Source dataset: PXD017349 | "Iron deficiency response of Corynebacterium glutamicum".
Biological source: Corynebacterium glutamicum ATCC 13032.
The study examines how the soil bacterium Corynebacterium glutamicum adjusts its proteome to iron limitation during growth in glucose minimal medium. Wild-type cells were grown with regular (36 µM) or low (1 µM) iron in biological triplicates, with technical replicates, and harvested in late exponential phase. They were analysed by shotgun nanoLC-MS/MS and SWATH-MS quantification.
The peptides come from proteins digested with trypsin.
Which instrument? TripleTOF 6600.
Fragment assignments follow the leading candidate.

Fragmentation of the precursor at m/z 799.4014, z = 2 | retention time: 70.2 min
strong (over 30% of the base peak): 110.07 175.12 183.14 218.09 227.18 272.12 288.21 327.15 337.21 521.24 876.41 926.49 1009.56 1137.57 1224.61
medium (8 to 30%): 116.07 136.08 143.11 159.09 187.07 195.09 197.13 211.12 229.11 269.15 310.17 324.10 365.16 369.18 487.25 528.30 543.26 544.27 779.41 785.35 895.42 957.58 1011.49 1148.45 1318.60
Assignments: 175.12: y1, 288.21: y2, 779.41: y7, 926.49: y8, 197.13: b2, 1137.57: y10-CH4SO, 272.12: int(VGD), 136.08: imm(Y)
What it could be: {"VPLSQM(+15.99)FGYVGDLR": "90%"}
Mods: oxidation on M6 | Molecular formula: C72H112N18O21S | Precursor mass error: -5.5 ppm | Intensity explained: 25% | Backbone bonds with an ion: 5 of 13 | Protein match: Elongation factor G (fusA, Q8NT19) | Location: 656-669 | Protein's organism: Corynebacterium glutamicum